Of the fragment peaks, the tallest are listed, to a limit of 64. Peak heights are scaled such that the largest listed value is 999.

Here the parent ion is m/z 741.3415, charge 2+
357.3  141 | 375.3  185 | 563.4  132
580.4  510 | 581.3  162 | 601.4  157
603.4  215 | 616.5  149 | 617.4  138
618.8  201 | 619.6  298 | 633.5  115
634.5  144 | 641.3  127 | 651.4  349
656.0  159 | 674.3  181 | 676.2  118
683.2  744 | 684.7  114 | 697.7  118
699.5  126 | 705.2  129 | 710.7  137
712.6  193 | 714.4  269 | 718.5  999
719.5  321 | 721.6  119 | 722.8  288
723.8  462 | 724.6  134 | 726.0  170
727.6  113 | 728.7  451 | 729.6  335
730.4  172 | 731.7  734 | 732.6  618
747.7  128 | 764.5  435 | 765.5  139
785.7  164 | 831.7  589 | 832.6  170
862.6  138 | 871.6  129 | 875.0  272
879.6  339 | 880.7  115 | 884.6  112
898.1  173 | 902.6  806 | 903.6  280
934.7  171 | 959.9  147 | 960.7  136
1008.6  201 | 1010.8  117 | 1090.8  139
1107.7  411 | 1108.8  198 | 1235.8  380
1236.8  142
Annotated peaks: 375.3: y3 +QEV, 603.4: y5 +EV, 718.5: y6 +D, 831.7: y7 +L, 902.6: y8 +A, 580.4: b5, 651.4: b6 +A, 764.5: b7 +L, 879.6: b8 +D, 1008.6: b9 +E, 1107.7: b10 +V, 1235.8: b11 +Q, 563.4: b5-NH3, 633.5: b6-H2O, 634.5: b6-NH3, 862.6: b8-NH3, 581.3: b5 M+1, 719.5: y6 M+1, 765.5: b7 M+1, 832.6: y7 M+1, 880.7: b8 M+1, 903.6: y8 M+1, 1108.8: b10 M+1, 1236.8: b11 M+1
Rank 1: STNNYALDEVQEV
Confidence: almost certain, 99%
Could also be: none in contention
Modifications: none; Molecular formula: C62H96N16O26; Calculated mass: 1480.6682 Da; Error: +0.2 ppm; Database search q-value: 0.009; Protein's organism: Selaginella moellendorffii; Observed mass: 1480.668 Da; Residues whose order the peaks leave open: S1-Y5, E12-V13

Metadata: Organism: Selaginella moellendorffii. Experimental condition: run type: fraction series; material: green tissue; extract: native protein extract, size exclusion chromatography; fraction: SEC fraction 04. The proteins had been digested by trypsin. Which instrument? Orbitrap Fusion Lumos. Expect fragment mass errors of up to 0.5 m/z.